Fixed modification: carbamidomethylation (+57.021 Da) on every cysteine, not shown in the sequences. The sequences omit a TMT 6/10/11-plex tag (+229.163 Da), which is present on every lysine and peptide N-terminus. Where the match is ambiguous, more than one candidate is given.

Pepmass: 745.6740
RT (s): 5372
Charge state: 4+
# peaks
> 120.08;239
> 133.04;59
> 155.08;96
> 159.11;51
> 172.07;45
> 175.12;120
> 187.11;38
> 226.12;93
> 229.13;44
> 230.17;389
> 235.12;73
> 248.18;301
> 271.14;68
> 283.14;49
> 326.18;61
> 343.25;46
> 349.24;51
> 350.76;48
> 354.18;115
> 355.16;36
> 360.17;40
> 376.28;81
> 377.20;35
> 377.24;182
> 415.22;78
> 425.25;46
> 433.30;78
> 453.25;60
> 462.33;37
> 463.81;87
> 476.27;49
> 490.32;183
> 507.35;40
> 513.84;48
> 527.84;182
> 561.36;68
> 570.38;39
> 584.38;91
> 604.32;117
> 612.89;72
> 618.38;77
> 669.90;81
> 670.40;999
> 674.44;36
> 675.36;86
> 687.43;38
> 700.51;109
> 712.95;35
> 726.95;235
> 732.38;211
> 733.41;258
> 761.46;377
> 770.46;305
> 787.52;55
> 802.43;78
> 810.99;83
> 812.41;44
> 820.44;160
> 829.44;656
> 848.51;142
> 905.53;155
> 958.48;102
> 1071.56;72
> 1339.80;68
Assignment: LKPEQLGDISVGNVLEPGAGAVMAR
Probability: 0.99
Theoretical neutral mass: 2978.6629 Da | Mass error: +1.3 ppm | Explained intensity: 70% | Cleavages seen: 20 of 24 | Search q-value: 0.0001 | From protein: 3-ketoacyl-CoA thiolase A, peroxisomal (Acaa1a, Q921H8) | Residues: 78-102
Fragment matches:
- y1, 175.12
- y3, 377.20
- y4, 476.27
- y6, 604.32
- y7, 675.36
- y8, 732.38
- y9, 829.44
- y9++, 415.22
- y10, 958.48
- y11, 1071.56
- b1, 343.25
- b2, 700.51
- b2++, 350.76
- b4++, 463.81
- b5++, 527.84
- b6++, 584.38
- b7++, 612.89
- b8, 1339.80
- b8++, 670.40
- b9++, 726.95
- b10++, 770.46
- b12++, 848.51
- b13++, 905.53
- y2-NH3, 229.13
- y3-NH3, 360.17
- y9-NH3, 812.41
- b10-H2O++, 761.46
- b11-H2O++, 810.99
- int(PG), 155.08
- int(SV-CO), 159.11
- int(GN), 172.07
- int(SV), 187.11
- int(PGA), 226.12
- int(VGN), 271.14
- int(PGAG), 283.14
- int(PGAGA), 354.18
- int(PEQ), 355.16
- int(PGAGAV), 453.25
- cleaved tag, 230.17

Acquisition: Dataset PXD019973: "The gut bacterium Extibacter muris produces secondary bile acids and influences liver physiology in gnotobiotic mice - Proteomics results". Organism: Mus musculus. Sample details: material: liver. The protease used was trypsin. The spectra were recorded on Q Exactive HF.